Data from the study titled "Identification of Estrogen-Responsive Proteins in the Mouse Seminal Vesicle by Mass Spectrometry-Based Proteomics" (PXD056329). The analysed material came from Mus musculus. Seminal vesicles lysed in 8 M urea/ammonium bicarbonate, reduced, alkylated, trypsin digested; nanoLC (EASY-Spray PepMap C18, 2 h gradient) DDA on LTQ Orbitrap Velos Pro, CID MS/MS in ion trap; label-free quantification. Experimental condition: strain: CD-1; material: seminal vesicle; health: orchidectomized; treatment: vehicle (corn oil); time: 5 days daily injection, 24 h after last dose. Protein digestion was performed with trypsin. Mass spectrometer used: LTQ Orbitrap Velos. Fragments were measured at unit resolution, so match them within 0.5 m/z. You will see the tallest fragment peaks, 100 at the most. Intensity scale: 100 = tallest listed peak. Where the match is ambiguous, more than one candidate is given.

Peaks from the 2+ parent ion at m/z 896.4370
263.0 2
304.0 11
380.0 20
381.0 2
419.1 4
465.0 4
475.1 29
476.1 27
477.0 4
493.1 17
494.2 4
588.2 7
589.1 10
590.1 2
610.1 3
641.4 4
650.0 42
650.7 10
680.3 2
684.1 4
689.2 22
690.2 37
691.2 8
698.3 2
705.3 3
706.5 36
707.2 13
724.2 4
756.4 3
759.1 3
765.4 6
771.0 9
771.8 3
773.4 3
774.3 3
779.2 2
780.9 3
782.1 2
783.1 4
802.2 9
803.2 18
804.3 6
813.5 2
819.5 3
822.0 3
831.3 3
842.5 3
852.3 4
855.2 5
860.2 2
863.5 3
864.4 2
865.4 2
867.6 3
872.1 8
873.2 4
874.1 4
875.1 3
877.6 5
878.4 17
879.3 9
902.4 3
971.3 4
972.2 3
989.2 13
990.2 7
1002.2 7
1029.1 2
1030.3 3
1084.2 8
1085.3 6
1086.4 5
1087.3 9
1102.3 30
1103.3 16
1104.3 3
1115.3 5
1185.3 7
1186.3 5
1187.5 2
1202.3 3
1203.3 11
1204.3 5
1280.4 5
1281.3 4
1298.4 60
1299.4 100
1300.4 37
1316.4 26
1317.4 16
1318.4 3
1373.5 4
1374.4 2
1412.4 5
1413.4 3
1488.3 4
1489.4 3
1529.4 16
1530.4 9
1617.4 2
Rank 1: RVYGKQC(cam)PPLC(cam)EER
ID confidence: 80%
Other possibilities: none of these (20%)
Neutral mass: 1790.859 Da
Ions assigned: 304.0 y2+, 419.1 b3+, 650.0 y10-H2O++, 689.2 y5-NH3+, 706.5 y5+, 803.2 y6+, 804.3 y6+ M+1, 971.3 b8-H2O+, 989.2 b8+, 990.2 b8+ M+1, 1299.4 y10-NH3+, 1300.4 y10-NH3+ M+1, 1316.4 y10+, 1317.4 y10+ M+1, 1373.5 y11+, 1374.4 y11+ M+1